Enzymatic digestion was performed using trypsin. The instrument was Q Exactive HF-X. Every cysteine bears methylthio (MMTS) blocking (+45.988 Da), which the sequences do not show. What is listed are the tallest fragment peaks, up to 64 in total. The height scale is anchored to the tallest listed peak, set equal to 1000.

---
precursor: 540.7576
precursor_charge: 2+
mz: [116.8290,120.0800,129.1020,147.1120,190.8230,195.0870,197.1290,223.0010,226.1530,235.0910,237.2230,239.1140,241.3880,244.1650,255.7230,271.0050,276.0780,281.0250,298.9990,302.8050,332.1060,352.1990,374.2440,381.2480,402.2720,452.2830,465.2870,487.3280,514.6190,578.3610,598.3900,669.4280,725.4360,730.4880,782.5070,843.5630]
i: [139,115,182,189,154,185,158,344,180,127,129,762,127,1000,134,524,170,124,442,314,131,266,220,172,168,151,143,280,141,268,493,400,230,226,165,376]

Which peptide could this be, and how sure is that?
CCIAPVLAAK
Probability correct: 99%

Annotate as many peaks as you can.
147.11: y1 | 402.27: y4 | 598.39: y6 | 669.43: y7 | 782.51: y8 | 299.00: b2 | 129.10: y1-H2O | 271.01: a2 | 381.25: int(IAPV) | 452.28: int(PVLAA)

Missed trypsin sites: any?
No site was missed.

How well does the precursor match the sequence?
With a calculated m/z of 540.7573, the error comes to +0.6 ppm.

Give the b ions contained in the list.
b2.